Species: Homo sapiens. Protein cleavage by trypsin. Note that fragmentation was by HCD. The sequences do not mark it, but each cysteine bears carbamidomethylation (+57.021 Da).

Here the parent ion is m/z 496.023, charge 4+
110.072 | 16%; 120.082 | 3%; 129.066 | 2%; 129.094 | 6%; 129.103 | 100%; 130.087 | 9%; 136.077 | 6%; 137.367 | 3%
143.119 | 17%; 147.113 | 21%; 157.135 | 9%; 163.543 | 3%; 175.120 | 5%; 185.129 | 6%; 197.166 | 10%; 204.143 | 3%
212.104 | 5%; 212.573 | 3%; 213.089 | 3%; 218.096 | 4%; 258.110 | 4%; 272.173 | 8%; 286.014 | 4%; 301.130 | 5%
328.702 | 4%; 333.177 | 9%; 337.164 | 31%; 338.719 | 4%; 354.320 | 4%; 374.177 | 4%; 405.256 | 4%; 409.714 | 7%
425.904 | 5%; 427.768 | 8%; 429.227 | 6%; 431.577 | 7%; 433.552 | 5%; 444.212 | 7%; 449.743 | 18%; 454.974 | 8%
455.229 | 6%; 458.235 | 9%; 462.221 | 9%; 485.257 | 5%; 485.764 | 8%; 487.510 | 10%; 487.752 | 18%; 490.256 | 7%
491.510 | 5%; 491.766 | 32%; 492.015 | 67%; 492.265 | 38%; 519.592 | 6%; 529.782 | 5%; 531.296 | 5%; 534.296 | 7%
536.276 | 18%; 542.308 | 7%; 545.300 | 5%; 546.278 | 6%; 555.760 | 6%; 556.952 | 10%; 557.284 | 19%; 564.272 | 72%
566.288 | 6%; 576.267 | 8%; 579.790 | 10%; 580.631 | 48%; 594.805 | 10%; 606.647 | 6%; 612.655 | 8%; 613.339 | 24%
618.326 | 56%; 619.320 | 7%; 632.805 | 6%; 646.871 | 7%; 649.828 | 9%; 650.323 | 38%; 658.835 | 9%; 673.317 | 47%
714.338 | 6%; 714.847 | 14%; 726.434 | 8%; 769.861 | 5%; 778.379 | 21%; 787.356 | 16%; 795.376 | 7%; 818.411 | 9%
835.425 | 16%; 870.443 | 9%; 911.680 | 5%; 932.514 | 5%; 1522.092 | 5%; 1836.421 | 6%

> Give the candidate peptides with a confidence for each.
KLALKYHPDKNPNEGEK (very strong, 99%)

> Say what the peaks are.
- 147.113: y1
- 333.177: y3
- 462.221: y4
- 576.267: y5
- 673.317: y6
- 337.164: y6 2+
- 787.356: y7
- 458.235: y8 2+
- 564.272: y10 2+
- 632.805: y11 2+
- 714.338: y12 2+
- 778.379: y13 2+
- 556.952: y14 3+
- 870.443: y15 2+
- 580.631: y15 3+
- 618.326: y16 3+
- 427.768: b7 2+
- 129.103: y1-H2O
- 130.087: y1-NH3
- 444.212: y4-H2O
- 555.760: y10-NH3 2+
- 769.861: y13-NH3 2+
- 491.766: precursor-NH3 4+
- 429.227: internal KYH
- 455.229: internal PDKN
- 542.308: internal LKYH
- 110.072: imm(H)
- 136.077: imm(Y)
- 492.015: precursor-NH3 4+ M+1
- 492.265: precursor-NH3 4+ M+2
- 557.284: y14 3+ M+1

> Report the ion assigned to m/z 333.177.
The signal at m/z 333.177 is annotated y3: the last 3 residues (GEK), charge 1+.